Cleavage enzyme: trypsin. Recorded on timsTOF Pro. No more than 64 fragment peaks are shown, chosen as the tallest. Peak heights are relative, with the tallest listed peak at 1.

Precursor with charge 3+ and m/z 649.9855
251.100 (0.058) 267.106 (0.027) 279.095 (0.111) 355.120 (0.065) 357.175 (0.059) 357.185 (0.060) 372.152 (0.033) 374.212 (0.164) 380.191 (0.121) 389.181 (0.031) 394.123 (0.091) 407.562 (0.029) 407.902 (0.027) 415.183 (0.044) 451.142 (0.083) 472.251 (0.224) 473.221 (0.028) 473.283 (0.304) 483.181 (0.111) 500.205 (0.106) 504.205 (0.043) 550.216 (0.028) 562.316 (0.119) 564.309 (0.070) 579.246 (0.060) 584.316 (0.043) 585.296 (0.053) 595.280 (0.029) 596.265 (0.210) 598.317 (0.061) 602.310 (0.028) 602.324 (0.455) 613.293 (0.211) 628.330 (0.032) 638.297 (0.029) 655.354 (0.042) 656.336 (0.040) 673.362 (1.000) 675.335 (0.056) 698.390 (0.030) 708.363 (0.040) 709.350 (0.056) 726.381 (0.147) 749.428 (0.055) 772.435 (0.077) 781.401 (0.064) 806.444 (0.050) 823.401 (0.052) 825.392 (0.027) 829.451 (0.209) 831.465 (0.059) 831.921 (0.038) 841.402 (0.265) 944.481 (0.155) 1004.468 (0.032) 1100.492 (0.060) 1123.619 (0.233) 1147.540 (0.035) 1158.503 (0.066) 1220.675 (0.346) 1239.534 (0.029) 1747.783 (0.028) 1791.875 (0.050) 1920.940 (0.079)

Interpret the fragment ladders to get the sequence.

The precursor, m/z 649.9855 with charge state 3+, has neutral mass 1946.935 Da.

y ladder (C-terminus first), start = water + proton (19.018):
y? 374.212: +355.194 = a gap that this step does not resolve
y? 473.283: +99.071 = V
y? 602.324: +129.041 = E
y? 673.362: +71.038 = A
y? 772.435: +99.073 = V
y? 829.451: +57.016 = G
y? 944.481: +115.030 = D
Subtracting the last y ion from MH+: 1003.46 = a gap that this step does not resolve

With a proton (1.007) as the starting point, the b ladder from the N-terminus reads:
b? 372.152: +371.145 = a gap that this step does not resolve
b? 500.205: +128.053 = Q
b? 613.293: +113.088 = L/I
b? 726.381: +113.088 = L/I
b? 841.402: +115.021 = D
b? 1004.468: +163.066 = Y

Result: <371.145>QLLDYDGVAEV<355.194>, incomplete where a mass is shown. L stands for leucine or isoleucine, which have the same mass.

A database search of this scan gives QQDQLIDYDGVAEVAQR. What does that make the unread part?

371.145 Da is QQD, whose residues add up to 371.144.
355.194 Da is AQR, whose residues add up to 355.197.
The peptide's calculated mass is 1946.933 Da.

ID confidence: confident, 99%
Peak labels: y6 at 673.362 | y5 at 602.324 | y4 at 473.283 | b7 at 841.402 | b5 at 613.293 | b5-NH3 at 596.265 | y8 at 829.451 | y3 at 374.212 | y9 at 944.481 | b6 at 726.381 | b4-NH3 at 483.181 | DY internal at 279.095 | b4 at 500.205 | DYD internal at 394.123 | DYDG internal at 451.142 | y7 at 772.435 | b10-H2O at 1158.503 | b3-NH3 at 355.120 | y3-NH3 at 357.185 | DQL internal at 357.175 | b6-NH3 at 709.350 | y5-NH3 at 585.296 | b7-H2O at 823.401 | y5-H2O at 584.316 | y6-H2O at 655.354 | y6-NH3 at 656.336 | b6-H2O at 708.363 | b3 at 372.152 | b8 at 1004.468 | b5-H2O at 595.280